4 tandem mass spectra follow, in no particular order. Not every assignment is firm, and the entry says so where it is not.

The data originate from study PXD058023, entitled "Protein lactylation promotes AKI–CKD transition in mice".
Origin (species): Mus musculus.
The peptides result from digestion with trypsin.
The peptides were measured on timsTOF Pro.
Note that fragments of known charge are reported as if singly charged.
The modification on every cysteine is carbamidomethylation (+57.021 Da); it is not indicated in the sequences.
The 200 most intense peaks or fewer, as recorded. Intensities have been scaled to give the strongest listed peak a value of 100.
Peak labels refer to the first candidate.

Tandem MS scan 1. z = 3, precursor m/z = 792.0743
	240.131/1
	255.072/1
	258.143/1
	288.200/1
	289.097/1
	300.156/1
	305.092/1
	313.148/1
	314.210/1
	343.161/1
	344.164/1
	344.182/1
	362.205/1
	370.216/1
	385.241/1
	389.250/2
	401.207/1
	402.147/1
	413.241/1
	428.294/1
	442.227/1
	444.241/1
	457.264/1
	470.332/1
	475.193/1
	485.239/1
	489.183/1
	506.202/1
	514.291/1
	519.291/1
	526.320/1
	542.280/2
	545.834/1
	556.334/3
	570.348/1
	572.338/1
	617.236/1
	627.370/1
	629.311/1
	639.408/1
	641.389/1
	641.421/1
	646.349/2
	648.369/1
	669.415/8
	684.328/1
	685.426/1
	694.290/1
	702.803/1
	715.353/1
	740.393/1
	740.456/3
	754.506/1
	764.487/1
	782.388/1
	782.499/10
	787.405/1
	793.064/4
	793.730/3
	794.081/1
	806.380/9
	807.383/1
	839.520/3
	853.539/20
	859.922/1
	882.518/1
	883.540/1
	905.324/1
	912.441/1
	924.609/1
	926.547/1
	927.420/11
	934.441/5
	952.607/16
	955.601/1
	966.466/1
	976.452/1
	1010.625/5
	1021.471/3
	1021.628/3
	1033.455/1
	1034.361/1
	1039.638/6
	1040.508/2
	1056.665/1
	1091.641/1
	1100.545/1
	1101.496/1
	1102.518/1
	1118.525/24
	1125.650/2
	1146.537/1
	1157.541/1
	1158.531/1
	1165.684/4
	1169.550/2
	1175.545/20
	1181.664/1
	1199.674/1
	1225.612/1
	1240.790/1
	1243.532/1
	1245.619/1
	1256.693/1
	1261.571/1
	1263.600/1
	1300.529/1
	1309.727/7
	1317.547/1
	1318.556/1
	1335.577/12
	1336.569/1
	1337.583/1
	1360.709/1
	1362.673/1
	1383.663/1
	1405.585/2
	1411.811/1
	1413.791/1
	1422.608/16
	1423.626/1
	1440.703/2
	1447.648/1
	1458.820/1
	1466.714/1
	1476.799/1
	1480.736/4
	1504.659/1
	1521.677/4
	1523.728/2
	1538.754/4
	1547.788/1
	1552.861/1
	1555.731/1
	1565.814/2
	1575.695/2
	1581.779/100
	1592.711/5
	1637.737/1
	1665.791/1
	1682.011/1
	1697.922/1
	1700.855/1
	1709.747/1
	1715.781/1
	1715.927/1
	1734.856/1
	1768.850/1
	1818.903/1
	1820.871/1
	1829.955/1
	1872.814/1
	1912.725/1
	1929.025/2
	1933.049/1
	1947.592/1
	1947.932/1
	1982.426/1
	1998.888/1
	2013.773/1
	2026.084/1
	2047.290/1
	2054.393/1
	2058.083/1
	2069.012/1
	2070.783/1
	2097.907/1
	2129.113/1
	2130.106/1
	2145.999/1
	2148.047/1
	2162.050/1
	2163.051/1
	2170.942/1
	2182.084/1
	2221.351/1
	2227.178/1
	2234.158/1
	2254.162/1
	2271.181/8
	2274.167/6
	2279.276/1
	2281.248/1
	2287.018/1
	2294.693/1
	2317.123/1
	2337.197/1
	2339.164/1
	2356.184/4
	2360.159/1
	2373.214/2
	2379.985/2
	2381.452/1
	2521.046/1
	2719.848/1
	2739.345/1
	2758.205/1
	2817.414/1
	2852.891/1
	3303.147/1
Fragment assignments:
288.200 y2
389.250 y3
646.349 y5
806.380 y6
934.441 y7
1021.471 y8
1118.525 y9
1175.545 y10
1335.577 y11
1422.608 y12
1521.677 y13
1592.711 y14
1947.932 y17
2162.050 y18
556.334 b4
669.415 b5
782.499 b6
853.539 b7
952.607 b8
1039.638 b9
1199.674 b10
1256.693 b11
1100.545 b19(2+)
1101.496 y9-NH3
1157.541 y10-H2O
1405.585 y12-NH3
702.803 y12-H2O(2+)
1504.659 y13-NH3
1575.695 y14-NH3
764.487 b6-H2O
1021.628 b9-H2O
1181.664 b10-H2O
2069.012 b18-H2O
2182.084 b19-H2O
641.421 a5
754.506 a6
924.609 a8
258.143 internal AVS
289.097 internal QC
305.092 internal SCG
313.148 internal PSQ
344.182 internal K[hydroxyisobutyryl]E
457.264 internal K[hydroxyisobutyryl]EI
570.348 internal K[hydroxyisobutyryl]EII
807.383 y6+i
2163.051 y18+i
Interpretation: LVK[hydroxyisobutyryl]EIIAVSCGPSQCQETIR - probable
PTMs: hydroxyisobutyrylation on K3
Calculated monoisotopic mass: 2373.2032 Da
Mass error: -0.9 ppm
Cleavages seen: 17 of 19
Precursor neutral mass: 2373.201 Da

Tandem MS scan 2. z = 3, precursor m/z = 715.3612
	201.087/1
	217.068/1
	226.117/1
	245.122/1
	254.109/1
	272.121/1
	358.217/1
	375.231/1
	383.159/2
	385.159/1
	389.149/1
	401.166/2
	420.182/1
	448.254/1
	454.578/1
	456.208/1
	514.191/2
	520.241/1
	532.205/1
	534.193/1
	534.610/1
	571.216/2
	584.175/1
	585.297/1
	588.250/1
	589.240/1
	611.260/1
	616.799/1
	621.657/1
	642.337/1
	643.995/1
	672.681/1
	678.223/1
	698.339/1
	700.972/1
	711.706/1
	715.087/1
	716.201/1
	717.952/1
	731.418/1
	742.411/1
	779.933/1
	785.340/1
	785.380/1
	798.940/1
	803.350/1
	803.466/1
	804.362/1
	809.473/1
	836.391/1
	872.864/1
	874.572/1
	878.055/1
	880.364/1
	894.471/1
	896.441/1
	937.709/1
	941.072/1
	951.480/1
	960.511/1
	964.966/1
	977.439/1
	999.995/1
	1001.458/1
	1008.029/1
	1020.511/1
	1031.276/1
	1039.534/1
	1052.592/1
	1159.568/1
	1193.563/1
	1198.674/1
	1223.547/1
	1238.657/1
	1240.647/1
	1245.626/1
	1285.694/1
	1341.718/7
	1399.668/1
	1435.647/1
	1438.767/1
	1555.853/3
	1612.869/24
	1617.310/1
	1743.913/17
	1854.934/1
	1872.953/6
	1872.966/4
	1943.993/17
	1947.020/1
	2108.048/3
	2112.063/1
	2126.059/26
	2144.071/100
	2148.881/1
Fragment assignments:
375.231 y3
731.418 y6
894.471 y7
1555.853 y12
1612.869 y13
1743.913 y14
1872.953 y15
1943.993 y16
1008.029 y17(2+)
201.087 b2
401.166 b4
532.205 b5
589.240 b6
1238.657 y10-H2O
1854.934 y15-H2O
383.159 b4-H2O
514.191 b5-H2O
571.216 b6-H2O
616.799 b11-H2O(2+)
698.339 b12-H2O(2+)
2144.071 parent
Interpretation: EAAEMGK[GG]GSFKYAWVLDK - unlikely or EAAEMGKGSFK[GG]YAWVLDK - unlikely
Localization is not certain.
Precursor neutral mass: 2143.062 Da

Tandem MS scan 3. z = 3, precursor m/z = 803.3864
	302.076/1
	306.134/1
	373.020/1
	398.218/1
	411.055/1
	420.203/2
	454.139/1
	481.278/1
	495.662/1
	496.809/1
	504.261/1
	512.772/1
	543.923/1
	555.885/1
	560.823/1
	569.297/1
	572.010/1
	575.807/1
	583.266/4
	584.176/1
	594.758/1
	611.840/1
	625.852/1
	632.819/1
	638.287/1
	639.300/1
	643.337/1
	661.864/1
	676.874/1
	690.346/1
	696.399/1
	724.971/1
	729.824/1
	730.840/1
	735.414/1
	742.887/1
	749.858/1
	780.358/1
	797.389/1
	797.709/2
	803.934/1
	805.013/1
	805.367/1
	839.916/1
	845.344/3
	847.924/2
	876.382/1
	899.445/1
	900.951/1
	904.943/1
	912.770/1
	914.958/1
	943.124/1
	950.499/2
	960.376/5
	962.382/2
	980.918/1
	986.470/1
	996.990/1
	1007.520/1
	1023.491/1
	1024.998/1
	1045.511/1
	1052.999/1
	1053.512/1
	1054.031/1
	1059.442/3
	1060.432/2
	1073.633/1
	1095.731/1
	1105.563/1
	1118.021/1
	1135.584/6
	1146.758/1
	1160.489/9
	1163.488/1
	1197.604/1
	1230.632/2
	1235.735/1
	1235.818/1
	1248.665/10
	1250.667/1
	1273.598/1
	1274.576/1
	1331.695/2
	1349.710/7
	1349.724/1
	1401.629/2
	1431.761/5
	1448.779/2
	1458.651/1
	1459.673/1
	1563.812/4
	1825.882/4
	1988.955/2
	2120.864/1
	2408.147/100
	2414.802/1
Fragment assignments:
420.203 y4
583.266 y5
845.344 y7
960.376 y8
1059.442 y9
1160.489 y10
1401.629 y12
1458.651 y13
729.824 y13(2+)
950.499 b8
1007.520 b9
504.261 b9(2+)
1135.584 b10
1248.665 b11
1349.710 b12
1448.779 b13
1563.812 b14
847.924 b15(2+)
1825.882 b16
1988.955 b17
1023.491 b18(2+)
1331.695 b12-H2O
1431.761 b13-NH3
904.943 b16-NH3(2+)
986.470 b17-NH3(2+)
797.389 parent-H2O(3+)
797.709 parent-NH3(3+)
2408.147 parent
Interpretation: QQHGK[Lactyl]TVVGQITVDMMYGGMR - probable
PTMs: lactylation on K5
Calculated monoisotopic mass: 2407.1447 Da
Mass error: -3.0 ppm
Cleavages seen: 11 of 20
Precursor neutral mass: 2407.137 Da

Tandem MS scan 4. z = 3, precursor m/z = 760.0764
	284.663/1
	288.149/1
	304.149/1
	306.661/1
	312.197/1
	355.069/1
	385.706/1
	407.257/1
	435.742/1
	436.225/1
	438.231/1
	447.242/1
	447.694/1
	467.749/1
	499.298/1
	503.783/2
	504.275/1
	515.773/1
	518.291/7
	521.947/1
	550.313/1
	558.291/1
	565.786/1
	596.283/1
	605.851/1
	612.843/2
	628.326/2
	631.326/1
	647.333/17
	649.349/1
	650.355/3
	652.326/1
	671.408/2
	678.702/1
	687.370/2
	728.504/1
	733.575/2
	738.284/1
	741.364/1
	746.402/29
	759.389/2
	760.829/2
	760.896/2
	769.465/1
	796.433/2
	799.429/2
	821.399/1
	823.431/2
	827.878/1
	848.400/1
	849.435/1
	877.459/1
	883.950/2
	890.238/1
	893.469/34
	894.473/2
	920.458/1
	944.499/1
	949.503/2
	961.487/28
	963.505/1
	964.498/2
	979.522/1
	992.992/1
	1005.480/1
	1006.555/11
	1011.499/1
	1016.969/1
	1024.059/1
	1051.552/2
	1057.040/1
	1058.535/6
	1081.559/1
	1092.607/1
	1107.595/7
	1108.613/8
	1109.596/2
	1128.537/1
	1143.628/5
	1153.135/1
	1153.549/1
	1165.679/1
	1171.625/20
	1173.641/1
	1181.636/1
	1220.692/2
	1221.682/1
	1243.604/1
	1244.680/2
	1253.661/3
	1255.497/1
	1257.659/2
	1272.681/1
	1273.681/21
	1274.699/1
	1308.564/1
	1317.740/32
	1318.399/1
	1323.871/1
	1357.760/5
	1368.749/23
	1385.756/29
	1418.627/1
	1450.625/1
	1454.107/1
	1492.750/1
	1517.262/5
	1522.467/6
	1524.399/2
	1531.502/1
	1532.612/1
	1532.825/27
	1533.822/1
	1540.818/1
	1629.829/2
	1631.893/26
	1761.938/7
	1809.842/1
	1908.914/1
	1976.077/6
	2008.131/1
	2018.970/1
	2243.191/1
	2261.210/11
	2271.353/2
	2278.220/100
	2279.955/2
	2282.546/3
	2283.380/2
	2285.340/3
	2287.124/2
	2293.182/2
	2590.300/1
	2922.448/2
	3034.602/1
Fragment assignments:
518.291 y3
647.333 y4
746.402 y5
893.469 y6
447.242 y6(2+)
1006.555 y7
503.783 y7(2+)
1107.595 y8
1220.692 y9
1317.740 y10
628.326 b5
961.487 b8
1058.535 b9
1171.625 b10
1272.681 b11
1385.756 b12
1532.825 b13
1631.893 b14
438.231 y6-H2O(2+)
979.522 b16-NH3(2+)
1143.628 a10
1244.680 a11
1357.760 a12
2278.220 parent
671.408 internal PITLFV
894.473 y6+i
1533.822 b13+i
Interpretation: KHSQFIGYPITLFVEK[hydroxyisobutyryl]ER - probable
PTMs: hydroxyisobutyrylation on K16
Calculated monoisotopic mass: 2277.2158 Da
Mass error: -3.7 ppm
Cleavages seen: 9 of 17
Precursor neutral mass: 2277.207 Da